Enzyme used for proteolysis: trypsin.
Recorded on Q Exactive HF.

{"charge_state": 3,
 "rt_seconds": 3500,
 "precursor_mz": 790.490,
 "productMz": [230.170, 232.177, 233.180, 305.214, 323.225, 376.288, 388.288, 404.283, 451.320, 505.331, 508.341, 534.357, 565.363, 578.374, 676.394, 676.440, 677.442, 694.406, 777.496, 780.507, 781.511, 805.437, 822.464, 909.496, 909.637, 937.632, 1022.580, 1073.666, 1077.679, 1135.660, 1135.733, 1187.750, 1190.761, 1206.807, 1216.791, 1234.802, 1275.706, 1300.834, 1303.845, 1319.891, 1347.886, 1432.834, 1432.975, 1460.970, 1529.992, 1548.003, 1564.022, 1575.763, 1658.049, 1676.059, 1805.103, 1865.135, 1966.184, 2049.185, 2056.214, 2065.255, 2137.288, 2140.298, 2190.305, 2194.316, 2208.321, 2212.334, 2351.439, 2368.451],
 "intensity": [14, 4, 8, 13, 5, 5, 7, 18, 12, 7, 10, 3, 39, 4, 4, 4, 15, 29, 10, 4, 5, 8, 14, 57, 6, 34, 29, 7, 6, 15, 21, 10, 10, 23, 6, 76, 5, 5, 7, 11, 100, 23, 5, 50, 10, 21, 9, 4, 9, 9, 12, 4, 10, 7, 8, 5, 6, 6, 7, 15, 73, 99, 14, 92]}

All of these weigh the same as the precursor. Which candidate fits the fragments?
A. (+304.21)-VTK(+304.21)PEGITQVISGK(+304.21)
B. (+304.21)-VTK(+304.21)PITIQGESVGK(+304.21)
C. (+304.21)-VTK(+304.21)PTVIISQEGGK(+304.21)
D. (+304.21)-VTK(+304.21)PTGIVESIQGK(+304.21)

(+304.21)-VTK(+304.21)PTVIISQEGGK(+304.21), candidate C. b and y ions matched: 8 for A, 8 for B, 21 for C and 9 for D.

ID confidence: 99%
Assigned peaks: 451.320 y1, 508.341 y2, 565.363 y3, 694.406 y4, 822.464 y5, 909.496 y6, 1022.580 y7, 1135.660 y8, 1432.834 y11, 1865.135 y12, 1966.184 y13, 404.283 b1, 505.331 b2, 937.632 b3, 1135.733 b5, 1234.802 b6, 1347.886 b7, 1460.970 b8, 1548.003 b9, 1676.059 b10, 1805.103 b11, 676.394 y4-H2O, 805.437 y5-NH3, 1216.791 b6-H2O, 1529.992 b9-H2O, 1658.049 b10-H2O, 376.288 a1, 909.637 a3, 1206.807 a6, 1319.891 a7, 1432.975 a8, 534.357 int(TK(+304.21)), 305.214 tag ion